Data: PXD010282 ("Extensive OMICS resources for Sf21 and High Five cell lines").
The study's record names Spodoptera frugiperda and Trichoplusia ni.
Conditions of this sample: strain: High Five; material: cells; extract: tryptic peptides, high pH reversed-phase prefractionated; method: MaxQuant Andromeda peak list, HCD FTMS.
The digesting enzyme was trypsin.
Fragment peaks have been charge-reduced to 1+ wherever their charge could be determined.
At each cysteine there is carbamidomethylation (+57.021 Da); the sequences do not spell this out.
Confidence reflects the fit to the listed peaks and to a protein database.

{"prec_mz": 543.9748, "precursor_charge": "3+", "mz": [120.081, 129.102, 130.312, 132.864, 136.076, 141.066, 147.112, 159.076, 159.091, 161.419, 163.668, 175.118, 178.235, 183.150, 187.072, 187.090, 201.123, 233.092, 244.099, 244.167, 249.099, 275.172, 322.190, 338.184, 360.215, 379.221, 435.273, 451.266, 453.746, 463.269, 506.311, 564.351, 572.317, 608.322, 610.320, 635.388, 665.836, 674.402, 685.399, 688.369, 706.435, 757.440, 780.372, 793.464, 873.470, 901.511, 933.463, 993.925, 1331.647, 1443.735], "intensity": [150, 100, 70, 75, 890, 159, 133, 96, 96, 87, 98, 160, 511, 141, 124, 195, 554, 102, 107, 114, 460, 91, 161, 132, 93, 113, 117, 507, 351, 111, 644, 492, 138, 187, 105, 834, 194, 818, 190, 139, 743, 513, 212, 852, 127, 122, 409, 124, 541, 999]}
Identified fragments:
y1 +R 175.12
y2 +Y 338.18
y3 +L 451.27
y4 +L 564.35
y5 +A 635.39
y6 +A 706.44
y7 +S 793.46
b3 +AHL 322.19
b4 +L 435.27
b5 +A 506.31
b7 +PA 674.40
b9-H2O++ 453.75
int. SA-H2O 141.07
int. SA 159.08
imm(Y) 136.08
Best match: AHLLAPAYSAALLYR
Confidence: 0.99
Elemental formula: C77H120N20O19
Monoisotopic mass: 1628.9039 Da
Intensity explained: 48%
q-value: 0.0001
From protein: Double-stranded RNA-binding protein Staufen homolog 2 (LOC113496517, A0A7E5VTG6)
Residues the ladder does not order: A1-L3, P6-A7